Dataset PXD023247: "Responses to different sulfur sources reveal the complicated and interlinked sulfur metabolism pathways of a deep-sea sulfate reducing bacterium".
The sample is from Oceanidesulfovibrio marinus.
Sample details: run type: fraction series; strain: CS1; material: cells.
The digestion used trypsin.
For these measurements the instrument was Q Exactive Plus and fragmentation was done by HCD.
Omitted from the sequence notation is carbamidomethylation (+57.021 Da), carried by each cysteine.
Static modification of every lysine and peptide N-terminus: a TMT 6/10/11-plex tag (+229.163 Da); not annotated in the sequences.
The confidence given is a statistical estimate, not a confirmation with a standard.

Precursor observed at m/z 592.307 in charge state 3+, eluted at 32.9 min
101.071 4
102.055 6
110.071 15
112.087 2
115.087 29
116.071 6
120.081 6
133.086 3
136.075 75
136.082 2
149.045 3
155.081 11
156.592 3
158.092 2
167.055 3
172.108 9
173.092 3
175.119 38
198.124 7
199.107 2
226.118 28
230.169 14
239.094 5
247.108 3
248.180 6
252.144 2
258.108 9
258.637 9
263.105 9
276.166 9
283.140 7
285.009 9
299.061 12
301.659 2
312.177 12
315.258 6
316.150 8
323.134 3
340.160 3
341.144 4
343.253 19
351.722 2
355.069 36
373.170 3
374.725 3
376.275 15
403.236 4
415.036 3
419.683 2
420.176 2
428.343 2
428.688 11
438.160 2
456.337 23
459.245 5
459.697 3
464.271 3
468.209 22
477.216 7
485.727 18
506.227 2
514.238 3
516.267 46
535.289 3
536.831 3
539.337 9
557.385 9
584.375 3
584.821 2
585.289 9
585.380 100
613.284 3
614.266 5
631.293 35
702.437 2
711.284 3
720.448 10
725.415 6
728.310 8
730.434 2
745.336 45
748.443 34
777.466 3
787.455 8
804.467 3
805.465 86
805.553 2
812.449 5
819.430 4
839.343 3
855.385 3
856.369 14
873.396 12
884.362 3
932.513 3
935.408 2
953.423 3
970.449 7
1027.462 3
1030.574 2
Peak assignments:
101.071,Imm-Q
102.055,Imm-E
110.071,Imm-H
112.087,Imm-R-NH3
120.081,Imm-F
136.075,Imm-Y
155.081,internal-GP
156.592,y2^2
158.092,y1-NH3
175.119,y1
198.124,internal-PQ-CO
226.118,internal-PQ
230.169,cleaved tag
258.637,y4^2
283.140,internal-GPQ
312.177,y2
315.258,a1
316.150,y5^2
340.160,internal-PQN
343.253,b1
373.170,y6^2
428.343,a2
428.688,y7-NH3^2
456.337,b2
459.245,y3
477.216,y8-NH3^2
485.727,y8^2
514.238,y9^2
516.267,y4
557.385,a3
585.380,b3
614.266,y5-NH3
631.293,y5
720.448,a4
728.310,y6-NH3
730.434,b4-H2O
745.336,y6
748.443,b4
777.466,a5
787.455,b5-H2O
805.465,b5
856.369,y7-NH3
873.396,y7
953.423,y8-NH3
970.449,y8
1027.462,y9
1030.574,b7
What it could be:
1) LLEYGPQNN[+0.9840]GFHR | 99%
Chemical formula: C77[13C]4H120N21[15N]O23; Matched intensity: 72%; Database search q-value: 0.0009; Species: Oceanidesulfovibrio marinus; Observed mass: 1773.899 Da; Stretches of unproven order: none